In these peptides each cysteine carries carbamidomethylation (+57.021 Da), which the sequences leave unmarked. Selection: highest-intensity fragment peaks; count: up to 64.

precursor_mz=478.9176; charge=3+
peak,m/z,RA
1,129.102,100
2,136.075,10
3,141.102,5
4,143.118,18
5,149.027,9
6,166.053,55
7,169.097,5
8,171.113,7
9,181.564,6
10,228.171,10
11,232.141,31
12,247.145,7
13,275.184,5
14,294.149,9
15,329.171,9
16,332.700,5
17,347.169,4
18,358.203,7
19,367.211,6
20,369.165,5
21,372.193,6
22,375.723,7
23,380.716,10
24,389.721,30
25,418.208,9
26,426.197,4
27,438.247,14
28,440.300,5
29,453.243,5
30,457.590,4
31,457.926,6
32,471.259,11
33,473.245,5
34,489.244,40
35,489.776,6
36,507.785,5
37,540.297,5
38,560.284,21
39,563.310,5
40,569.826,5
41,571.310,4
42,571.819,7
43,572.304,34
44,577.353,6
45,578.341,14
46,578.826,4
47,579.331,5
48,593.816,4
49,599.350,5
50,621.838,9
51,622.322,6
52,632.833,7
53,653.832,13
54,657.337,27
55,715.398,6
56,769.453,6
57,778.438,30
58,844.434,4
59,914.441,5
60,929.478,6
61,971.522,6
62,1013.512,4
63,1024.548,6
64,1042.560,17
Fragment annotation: 166.053 (y1+), 294.149 (y2+), 578.341 (y5+), 715.398 (y6+), 358.203 (y6++), 844.434 (y7+), 572.304 (y10++), 653.832 (y11++), 914.441 (b8+), 1042.560 (b9+), 571.310 (b10++), 540.297 (y10-CH4SO++), 1024.548 (b9-H2O+), 457.590 (p-CH4SO+++), 473.245 (p-NH3+++), 136.075 (Imm-Y), 457.926 (p-CH4SO+++ 13C)
Top candidate: KYGIEEHGKVKM[Oxidation]
Conf.: firm
Also possible: none
PTMs: oxidation on M12
Chemical formula: C63H103N17O19S
Precursor error: -1.9 ppm
Matched intensity: 27%
Bonds covered: 9 of 11
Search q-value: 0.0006
Source protein: Gap junction alpha-1 protein (GJA1, P17302)
Position in protein: 136-147
Organism: Homo sapiens
Termini: one end was not made by the enzyme
Residues whose order the peaks leave open: G3-E5

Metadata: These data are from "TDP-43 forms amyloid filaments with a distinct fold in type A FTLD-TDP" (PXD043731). The sample comes from Homo sapiens. Sarkosyl-insoluble, pronase-treated TDP-43 filaments dissolved in HFIP, reduced, alkylated, chymotrypsin-digested, STAGE-tip fractionated; nanoLC C18 (HSS T3) on Orbitrap Eclipse, DDA HCD MS2. Digestion enzyme: chymotrypsin. Setup: Orbitrap Eclipse, HCD.